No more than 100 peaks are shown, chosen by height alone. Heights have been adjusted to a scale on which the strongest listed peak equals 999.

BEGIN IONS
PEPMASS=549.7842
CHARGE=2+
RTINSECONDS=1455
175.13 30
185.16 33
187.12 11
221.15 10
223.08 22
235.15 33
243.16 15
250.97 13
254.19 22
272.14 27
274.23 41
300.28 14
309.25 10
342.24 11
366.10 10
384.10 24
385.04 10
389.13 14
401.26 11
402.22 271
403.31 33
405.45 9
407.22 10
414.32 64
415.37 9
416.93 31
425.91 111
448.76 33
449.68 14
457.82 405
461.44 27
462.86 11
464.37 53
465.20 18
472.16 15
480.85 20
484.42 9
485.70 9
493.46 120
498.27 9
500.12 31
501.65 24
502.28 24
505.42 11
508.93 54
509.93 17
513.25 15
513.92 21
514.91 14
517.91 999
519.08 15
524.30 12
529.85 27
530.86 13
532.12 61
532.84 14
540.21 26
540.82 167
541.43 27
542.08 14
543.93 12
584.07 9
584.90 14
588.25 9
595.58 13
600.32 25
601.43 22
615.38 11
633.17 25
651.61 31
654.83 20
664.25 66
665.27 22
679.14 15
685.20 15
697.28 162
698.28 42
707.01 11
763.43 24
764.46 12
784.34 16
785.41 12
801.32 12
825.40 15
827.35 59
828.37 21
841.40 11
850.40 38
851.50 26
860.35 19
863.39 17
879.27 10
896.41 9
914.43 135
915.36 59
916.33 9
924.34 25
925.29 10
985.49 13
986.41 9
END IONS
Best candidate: LASYM[+15.9949]DKVR (0.99)
Mods: oxidation on M5
Chemical formula: C47H79N13O15S
Error: -0.1 ppm
Intensity explained: 42%
Bond coverage: 7 of 8
Source protein: Keratin, type I cytoskeletal 10 (Krt10, P02535)
Position in protein: 155-163
Taxon: Mus musculus
Precursor neutral mass: 1097.554 Da
Residues whose order the peaks leave open: M5-D6
Peaks accounted for: 175.13 [y1] | 274.23 [y2] | 402.22 [y3] | 664.25 [y5] | 827.35 [y6] | 414.32 [y6^2] | 914.43 [y7] | 457.82 [y7^2] | 493.46 [y8^2] | 185.16 [b2] | 272.14 [b3] | 697.28 [b6] | 924.34 [b8] | 254.19 [b3-18] | 540.82 [prec-18^2] | 403.31 [y3+i] | 665.27 [y5+i] | 698.28 [b6+i] | 828.37 [y6+i] | 915.36 [y7+i] | 925.29 [b8+i]

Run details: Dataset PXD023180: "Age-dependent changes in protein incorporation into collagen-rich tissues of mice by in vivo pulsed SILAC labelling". Sampled organism(s): Mus musculus. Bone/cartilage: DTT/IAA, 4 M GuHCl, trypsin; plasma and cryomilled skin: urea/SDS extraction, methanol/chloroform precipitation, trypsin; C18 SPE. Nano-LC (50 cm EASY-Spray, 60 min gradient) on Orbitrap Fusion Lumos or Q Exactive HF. Sample details: treatment: pulsed SILAC heavy lysine diet. Enzyme: trypsin. The fragments were produced by CID. Fragment masses are of low resolution, good to about 0.5 m/z.